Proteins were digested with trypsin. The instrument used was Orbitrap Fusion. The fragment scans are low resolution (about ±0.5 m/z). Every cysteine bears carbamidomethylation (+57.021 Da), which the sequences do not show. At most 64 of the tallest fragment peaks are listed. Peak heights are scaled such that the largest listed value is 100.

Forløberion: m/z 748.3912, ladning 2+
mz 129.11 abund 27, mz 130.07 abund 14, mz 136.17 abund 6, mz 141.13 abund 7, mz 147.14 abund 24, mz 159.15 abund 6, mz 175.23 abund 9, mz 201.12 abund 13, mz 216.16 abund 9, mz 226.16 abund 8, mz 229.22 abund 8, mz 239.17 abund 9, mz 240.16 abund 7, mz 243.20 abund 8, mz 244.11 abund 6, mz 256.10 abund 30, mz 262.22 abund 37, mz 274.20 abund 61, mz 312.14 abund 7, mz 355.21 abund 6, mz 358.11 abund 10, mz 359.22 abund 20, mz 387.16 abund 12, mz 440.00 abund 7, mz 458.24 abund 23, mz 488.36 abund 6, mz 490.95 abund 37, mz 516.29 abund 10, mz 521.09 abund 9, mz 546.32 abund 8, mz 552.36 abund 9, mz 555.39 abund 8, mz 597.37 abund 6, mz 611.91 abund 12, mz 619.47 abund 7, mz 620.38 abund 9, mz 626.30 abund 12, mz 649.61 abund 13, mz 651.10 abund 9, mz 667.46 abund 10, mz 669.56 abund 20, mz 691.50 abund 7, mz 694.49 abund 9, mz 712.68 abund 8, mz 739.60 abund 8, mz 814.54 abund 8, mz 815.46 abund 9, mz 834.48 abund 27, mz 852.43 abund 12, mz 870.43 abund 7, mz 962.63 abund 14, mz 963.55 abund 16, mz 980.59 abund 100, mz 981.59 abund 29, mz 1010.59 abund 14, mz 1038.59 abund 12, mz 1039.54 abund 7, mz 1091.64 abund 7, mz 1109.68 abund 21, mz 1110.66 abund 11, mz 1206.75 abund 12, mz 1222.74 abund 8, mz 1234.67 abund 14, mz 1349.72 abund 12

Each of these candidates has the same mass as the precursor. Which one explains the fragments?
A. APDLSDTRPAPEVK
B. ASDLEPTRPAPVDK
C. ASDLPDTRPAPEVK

Option B. Totals of matched b and y ions: 4 for A, 20 for B and 12 for C.

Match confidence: 0.99
Annotated peaks: {"129.11": "y1-H2O", "141.13": "b2-H2O", "147.14": "y1", "159.15": "b2", "256.10": "b3-H2O", "262.22": "y2", "274.20": "b3", "359.22": "a4", "387.16": "b4", "458.24": "y4", "488.36": "a5", "490.95": "y9²⁺", "516.29": "b5", "546.32": "y10-H2O²⁺", "555.39": "y10²⁺", "611.91": "y11²⁺", "626.30": "y6", "669.56": "y12²⁺", "739.60": "precursor-H2O²⁺", "852.43": "b8-H2O", "870.43": "b8", "962.63": "y9-H2O", "963.55": "y9-NH3", "980.59": "y9", "981.59": "y9 M+1", "1010.59": "a10", "1038.59": "b10", "1039.54": "b10 M+1", "1091.64": "y10-H2O", "1109.68": "y10", "1110.66": "y10 M+1", "1222.74": "y11", "1234.67": "b12", "1349.72": "b13"}